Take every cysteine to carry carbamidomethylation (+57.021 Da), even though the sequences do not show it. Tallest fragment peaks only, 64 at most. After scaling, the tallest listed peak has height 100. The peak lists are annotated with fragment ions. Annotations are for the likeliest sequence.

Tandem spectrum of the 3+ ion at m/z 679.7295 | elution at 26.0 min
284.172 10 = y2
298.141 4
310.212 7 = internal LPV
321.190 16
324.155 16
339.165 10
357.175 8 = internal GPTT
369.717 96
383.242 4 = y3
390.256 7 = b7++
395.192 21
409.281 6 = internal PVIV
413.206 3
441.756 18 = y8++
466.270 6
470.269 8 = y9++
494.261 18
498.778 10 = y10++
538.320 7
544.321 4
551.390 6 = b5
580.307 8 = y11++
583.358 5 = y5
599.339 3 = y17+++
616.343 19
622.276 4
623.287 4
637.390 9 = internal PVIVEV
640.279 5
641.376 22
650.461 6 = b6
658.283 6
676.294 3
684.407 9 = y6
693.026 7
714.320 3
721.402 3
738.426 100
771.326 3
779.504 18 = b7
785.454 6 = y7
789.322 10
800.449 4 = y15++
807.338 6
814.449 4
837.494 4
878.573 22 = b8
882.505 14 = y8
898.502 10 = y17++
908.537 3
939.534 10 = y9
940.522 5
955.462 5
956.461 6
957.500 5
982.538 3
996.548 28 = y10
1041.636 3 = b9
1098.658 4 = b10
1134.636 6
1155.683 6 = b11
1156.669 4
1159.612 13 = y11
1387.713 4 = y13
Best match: KLPVIVEVYGGPTTTVVHK - 99%
Mods: none
Elemental formula: C95H157N23O26
Monoisotopic mass: 2036.1670 Da
Bonds covered: 14 of 18
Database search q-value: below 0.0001
Organism: Myxococcus xanthus
Neutral mass: 2036.167 Da
Order not fixed by the main ion series: K1-L2, P3-V4, T15-V16, H18-K19

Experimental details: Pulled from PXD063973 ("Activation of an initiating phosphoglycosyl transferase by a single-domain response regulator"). Organism of origin: Myxococcus xanthus DK 1622. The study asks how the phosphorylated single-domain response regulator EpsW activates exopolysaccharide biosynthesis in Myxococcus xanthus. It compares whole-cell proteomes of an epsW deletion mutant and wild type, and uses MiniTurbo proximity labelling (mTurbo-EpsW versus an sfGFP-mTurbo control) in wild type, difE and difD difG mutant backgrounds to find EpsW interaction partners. Conditions of this sample: strain: DK1622 background; material: cells. Proteins were subjected to digestion with trypsin. Mass spectrometer Orbitrap Exploris 480, fragmentation HCD.